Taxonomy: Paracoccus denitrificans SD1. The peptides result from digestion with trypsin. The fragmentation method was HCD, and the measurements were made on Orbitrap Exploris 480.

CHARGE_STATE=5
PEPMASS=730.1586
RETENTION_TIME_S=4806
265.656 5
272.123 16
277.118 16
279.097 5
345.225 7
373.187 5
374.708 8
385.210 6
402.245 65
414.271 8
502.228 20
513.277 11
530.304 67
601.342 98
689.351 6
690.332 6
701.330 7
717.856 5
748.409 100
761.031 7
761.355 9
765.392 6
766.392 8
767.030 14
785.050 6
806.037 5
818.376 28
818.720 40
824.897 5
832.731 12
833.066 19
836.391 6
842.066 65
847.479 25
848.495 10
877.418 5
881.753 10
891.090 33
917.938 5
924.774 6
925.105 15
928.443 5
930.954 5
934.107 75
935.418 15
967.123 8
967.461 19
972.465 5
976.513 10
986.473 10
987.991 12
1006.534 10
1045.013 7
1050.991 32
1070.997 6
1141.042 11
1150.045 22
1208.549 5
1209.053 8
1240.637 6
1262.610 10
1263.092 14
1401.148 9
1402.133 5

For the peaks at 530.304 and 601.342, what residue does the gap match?
Measured gap 71.038 versus residue mass 71.037: a match to alanine (A).

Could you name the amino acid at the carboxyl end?
Arginine, i.e. R.

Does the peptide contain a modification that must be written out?
No, none to report.

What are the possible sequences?
* GDVLPGRPVDFSHGDVDAHEPTPGAFEVFAQGVAR	0.99

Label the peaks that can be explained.
748.409 -> y7; 601.342 -> y6; 934.107 -> b27³⁺; 530.304 -> y5; 402.245 -> y4; 842.066 -> b25³⁺; 891.090 -> b26³⁺; 1050.991 -> b20²⁺; 818.376 -> b24³⁺; 847.479 -> y8; 1150.045 -> b22²⁺; 502.228 -> int(PGAFE); 967.461 -> b28³⁺ isotope; 272.123 -> b3; 277.118 -> int(FE); 767.030 -> b22³⁺; 1141.042 -> b22-H2O²⁺; 513.277 -> y5-NH3; 1006.534 -> b10; 976.513 -> y9; 1262.610 -> b25²⁺; 986.473 -> b19²⁺; 967.123 -> b28³⁺; 374.708 -> y7²⁺; 345.225 -> y3; 385.210 -> b4; 689.351 -> b13²⁺; 765.392 -> y15-NH3²⁺; 1240.637 -> b12; 373.187 -> int(PGAF); 824.897 -> b16²⁺; 265.656 -> y5²⁺; 917.938 -> b18²⁺; 717.856 -> b14²⁺

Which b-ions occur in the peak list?
b3, b4, b10, b12, b13, b14, b16, b18, b19, b20, b22, b24, b25, b26, b27 and b28.

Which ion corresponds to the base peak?
The signal at m/z 748.409 is annotated y7: the last 7 residues (FAQGVAR), charge 1+.

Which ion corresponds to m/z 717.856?
The peak at m/z 717.856 belongs to b14²⁺, i.e. the first 14 residues (GDVLPGRPVDFSHG), charge 2+.

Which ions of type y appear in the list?
y3, y4, y5, y6, y7, y8 and y9.